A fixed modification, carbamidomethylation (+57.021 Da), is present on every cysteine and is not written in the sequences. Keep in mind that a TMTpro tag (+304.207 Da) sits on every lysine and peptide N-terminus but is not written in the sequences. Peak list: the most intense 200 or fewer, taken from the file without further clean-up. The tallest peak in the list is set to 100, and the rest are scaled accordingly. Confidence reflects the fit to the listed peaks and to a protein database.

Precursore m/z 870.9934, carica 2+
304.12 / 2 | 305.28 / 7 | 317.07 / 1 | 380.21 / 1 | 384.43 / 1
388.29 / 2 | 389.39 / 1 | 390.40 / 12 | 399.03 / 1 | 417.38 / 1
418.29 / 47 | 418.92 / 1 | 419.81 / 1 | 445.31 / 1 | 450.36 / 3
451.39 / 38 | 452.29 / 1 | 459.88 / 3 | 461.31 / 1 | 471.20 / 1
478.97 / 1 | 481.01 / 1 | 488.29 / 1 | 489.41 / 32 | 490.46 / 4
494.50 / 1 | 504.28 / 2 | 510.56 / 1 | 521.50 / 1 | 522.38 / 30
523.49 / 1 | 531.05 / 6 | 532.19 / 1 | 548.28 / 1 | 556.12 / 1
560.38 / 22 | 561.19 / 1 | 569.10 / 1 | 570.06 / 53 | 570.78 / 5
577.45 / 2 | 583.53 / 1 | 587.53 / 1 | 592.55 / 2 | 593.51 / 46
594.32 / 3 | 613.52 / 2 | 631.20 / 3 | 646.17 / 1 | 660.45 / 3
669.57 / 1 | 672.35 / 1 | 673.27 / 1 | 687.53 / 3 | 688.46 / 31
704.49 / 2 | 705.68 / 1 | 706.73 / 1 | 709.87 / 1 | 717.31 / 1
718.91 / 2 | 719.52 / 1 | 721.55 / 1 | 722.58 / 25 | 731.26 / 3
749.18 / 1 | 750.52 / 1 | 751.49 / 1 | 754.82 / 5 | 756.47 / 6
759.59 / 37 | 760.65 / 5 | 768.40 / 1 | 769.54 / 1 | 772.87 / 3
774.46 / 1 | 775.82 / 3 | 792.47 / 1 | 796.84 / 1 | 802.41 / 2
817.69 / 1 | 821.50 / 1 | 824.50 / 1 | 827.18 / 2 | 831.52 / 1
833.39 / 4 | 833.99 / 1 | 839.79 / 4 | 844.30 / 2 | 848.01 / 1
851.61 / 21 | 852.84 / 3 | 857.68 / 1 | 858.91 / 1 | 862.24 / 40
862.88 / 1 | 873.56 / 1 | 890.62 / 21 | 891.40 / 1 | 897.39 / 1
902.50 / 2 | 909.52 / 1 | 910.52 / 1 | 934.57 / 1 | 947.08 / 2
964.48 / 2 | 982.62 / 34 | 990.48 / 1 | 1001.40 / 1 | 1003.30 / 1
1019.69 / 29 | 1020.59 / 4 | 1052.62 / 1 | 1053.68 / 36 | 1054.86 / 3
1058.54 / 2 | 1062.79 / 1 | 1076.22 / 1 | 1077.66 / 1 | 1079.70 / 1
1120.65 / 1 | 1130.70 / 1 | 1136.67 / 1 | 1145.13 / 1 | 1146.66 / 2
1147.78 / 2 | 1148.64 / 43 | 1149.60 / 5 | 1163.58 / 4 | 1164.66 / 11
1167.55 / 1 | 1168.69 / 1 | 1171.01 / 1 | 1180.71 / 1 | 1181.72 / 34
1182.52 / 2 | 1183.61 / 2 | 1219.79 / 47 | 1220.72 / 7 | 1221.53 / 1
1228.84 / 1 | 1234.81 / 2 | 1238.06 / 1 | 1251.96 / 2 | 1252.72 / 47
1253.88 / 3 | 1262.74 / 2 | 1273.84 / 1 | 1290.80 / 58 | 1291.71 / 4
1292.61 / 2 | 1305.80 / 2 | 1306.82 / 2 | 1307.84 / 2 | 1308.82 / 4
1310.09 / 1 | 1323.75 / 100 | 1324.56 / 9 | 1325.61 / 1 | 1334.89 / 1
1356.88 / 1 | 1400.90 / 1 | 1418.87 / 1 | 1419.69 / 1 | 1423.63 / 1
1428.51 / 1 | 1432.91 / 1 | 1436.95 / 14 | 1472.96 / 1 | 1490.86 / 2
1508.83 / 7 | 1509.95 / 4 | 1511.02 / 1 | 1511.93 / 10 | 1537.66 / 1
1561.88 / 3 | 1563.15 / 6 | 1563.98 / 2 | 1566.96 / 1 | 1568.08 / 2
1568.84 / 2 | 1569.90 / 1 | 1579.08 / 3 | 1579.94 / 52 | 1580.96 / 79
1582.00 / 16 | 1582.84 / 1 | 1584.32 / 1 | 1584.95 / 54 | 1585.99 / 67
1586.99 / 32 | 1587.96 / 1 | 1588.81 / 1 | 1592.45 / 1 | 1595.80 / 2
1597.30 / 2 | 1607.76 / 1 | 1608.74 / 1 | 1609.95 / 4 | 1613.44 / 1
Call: IAAQAMEEAAK (0.99)
Mods: only the fixed ones
Elemental formula: C63[13C]14H131N15[15N]4O23S
Calculated monoisotopic mass: 1739.9737 Da
Precursor mass error: -0.8 ppm
Explained intensity: 59%
Cleavages seen: 10 of 10
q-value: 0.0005
Protein's organism: Streptomyces venezuelae
Stretches of unproven order: none
Fragment matches: y1 = 451.39 | y2 = 522.38 | y3 = 593.51 | y4 = 722.58 | y5 = 851.61 | y6 = 982.62 | y7 = 1053.68 | y8 = 1181.72 | y9 = 1252.72 | y10 = 1323.75 | b1 = 418.29 | b2 = 489.41 | b3 = 560.38 | b4 = 688.46 | b5 = 759.59 | b6 = 890.62 | b7 = 1019.69 | b8 = 1148.64 | b9 = 1219.79 | b10 = 1290.80 | y8-NH3 = 1164.66 | y10-H2O = 1305.80 | a1 = 390.40 | a4 = 660.45 | a10 = 1262.74 | precursor-H2O++ = 862.24 | y1 iso1 = 452.29 | b2 iso1 = 490.46 | y2 iso1 = 523.49 | b3 iso1 = 561.19 | y3 iso1 = 594.32 | b5 iso1 = 760.65 | b7 iso1 = 1020.59 | y7 iso1 = 1054.86 | b8 iso1 = 1149.60 | b9 iso1 = 1220.72 | y9 iso1 = 1253.88 | b10 iso1 = 1291.71 | y10-H2O iso1 = 1306.82 | y10 iso1 = 1324.56

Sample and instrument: The sample originates from Streptomyces venezuelae. Conditions of this sample: strain: NRRL B-65442; material: mycelium from agar colonies; time: 5 days; mixed channels: wild type and mtrA deletion, each on MYM agar and R2YE agar; genome: NZ_CP018074.1. Proteolysis was carried out with trypsin. Setup: Orbitrap Eclipse, CID. The fragment scans are low resolution (about ±0.5 m/z).